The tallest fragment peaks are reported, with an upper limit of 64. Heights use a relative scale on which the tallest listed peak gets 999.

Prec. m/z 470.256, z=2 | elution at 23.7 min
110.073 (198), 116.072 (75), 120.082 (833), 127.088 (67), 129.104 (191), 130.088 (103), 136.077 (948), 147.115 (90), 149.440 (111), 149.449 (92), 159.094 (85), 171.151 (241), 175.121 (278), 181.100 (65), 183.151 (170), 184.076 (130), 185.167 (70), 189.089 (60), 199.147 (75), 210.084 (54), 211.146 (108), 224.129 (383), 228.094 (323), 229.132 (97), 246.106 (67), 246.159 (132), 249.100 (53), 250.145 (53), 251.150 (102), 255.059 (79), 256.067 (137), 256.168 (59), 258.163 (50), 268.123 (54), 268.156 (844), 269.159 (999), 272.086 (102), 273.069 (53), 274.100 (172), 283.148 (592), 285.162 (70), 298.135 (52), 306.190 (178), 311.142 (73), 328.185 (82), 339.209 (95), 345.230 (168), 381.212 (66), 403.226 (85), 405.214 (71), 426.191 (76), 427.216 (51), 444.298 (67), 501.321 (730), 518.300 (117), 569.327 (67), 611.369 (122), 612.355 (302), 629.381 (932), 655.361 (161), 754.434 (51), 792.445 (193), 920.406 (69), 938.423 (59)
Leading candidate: FYQGVVAR
Estimated confidence: very strong
Modified residues: none
Molecular formula: C44H66N12O11
Monoisotopic mass: 938.4974 Da
Matched intensity: 46%
Cleavages seen: 7 of 7
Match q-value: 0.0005
Protein: Sorting nexin (SH3PX1, Q9NCC3)
Organism: Drosophila melanogaster
Neutral mass: 938.497 Da
Residues whose order the peaks leave open: none
Fragment matches:
120.082	immonium F
136.077	immonium Y
171.151	internal VV-CO
175.121	y1
199.147	internal VV
229.132	y2-NH3
246.159	y2
256.168	internal GVV
283.148	a2
311.142	b2
345.230	y3
444.298	y4
501.321	y5
612.355	y6-NH3
629.381	y6
792.445	y7

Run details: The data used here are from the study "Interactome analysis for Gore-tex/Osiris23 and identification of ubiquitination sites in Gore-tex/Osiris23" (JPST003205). The specimen is from Drosophila melanogaster. Experimental condition: strain: Schneider 2 (S2) cells; material: cultured cells; medium: Sf-900II serum-free medium. The peptides result from digestion with trypsin.